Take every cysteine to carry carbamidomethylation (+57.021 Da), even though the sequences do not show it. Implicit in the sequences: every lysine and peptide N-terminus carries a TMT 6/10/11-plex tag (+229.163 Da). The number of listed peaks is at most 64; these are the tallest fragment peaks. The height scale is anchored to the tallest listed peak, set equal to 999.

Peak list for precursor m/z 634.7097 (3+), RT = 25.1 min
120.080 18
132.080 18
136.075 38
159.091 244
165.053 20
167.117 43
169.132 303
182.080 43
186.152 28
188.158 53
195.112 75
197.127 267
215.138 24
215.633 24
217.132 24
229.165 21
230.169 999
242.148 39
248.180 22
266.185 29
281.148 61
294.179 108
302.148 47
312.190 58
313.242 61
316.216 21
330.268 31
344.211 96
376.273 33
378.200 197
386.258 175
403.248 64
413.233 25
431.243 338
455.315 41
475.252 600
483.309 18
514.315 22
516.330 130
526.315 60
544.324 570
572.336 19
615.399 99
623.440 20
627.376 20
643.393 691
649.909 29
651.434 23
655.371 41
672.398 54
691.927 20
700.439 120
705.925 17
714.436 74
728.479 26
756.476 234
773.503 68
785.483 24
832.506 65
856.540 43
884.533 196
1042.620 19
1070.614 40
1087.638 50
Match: NSLVLQWKPPVY [high, 99%]
Monoisotopic mass: 1901.1181 Da; Mass error: -5.7 ppm; Share of listed intensity explained: 84%; Backbone bonds with an ion: 11 of 11
Explained peaks: 136.075 -> imm(Y), 159.091 -> imm(W), 167.117 -> internal PP-CO, 169.132 -> internal PV-CO, 182.080 -> y(1), 195.112 -> internal PP, 197.127 -> internal PV, 230.169 -> tag ion, 242.148 -> internal LQ, 281.148 -> y(2), 294.179 -> internal PPV, 316.216 -> a(1), 344.211 -> b(1), 378.200 -> y(3), 403.248 -> a(2), 413.233 -> b(2)-H2O, 431.243 -> b(2), 455.315 -> internal KP, 475.252 -> y(4), 516.330 -> a(3), 526.315 -> b(3)-H2O, 544.324 -> b(3), 615.399 -> a(4), 643.393 -> b(4), 651.434 -> internal KPPV, 672.398 -> internal QWK, 705.925 -> b(8)-NH3++, 714.436 -> b(8)++, 728.479 -> a(5), 756.476 -> b(5), 785.483 -> internal LQWK, 832.506 -> y(5), 856.540 -> a(6), 884.533 -> b(6), 1042.620 -> a(7), 1070.614 -> b(7)

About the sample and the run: The protease used was trypsin. Precursor fragmentation: HCD.